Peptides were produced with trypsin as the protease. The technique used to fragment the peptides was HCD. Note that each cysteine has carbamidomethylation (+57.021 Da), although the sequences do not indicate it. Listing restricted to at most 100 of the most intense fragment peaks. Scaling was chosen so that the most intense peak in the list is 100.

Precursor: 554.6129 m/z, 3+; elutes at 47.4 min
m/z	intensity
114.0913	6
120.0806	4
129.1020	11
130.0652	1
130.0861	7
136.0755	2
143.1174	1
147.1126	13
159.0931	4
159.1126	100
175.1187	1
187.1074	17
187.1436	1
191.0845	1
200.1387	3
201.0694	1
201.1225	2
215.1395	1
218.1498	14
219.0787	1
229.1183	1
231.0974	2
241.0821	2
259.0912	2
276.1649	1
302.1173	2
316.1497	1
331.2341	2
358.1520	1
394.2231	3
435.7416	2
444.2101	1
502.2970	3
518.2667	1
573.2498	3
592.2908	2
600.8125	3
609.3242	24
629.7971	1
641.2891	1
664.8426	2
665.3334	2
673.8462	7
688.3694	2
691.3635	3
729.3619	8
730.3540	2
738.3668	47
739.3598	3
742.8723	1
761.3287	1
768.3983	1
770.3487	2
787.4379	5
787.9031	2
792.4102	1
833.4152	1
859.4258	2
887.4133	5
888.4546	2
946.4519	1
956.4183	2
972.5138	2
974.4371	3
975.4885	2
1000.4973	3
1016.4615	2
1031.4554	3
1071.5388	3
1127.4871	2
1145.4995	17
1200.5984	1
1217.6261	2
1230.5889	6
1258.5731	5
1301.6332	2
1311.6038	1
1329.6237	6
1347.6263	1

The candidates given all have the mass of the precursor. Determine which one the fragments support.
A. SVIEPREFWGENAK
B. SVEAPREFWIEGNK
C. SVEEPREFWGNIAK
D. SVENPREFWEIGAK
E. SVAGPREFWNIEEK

C - SVEEPREFWGNIAK. Matched fragment ions of the b and y series: 6 for A, 6 for B, 10 for C, 7 for D and 4 for E.

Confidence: 99%
Peak annotations: 120.0806 is Imm-F; 129.1020 is y1-H2O; 130.0861 is y1-NH3; 147.1126 is y1; 159.0931 is Imm-W; 159.1126 is a2; 187.1074 is b2; 200.1387 is y2-H2O; 201.1225 is y2-NH3; 218.1498 is y2; 229.1183 is internal VE; 231.0974 is internal EE-CO; 241.0821 is internal EE-H2O; 259.0912 is internal EE; 316.1497 is b3; 331.2341 is y3; 358.1520 is internal WGN; 502.2970 is y5; 600.8125 is y10-NH3++; 609.3242 is y10++; 664.8426 is y11-H2O++; 665.3334 is y11-NH3++; 673.8462 is y11++; 729.3619 is y12-H2O++; 738.3668 is y12++; 787.9031 is y13++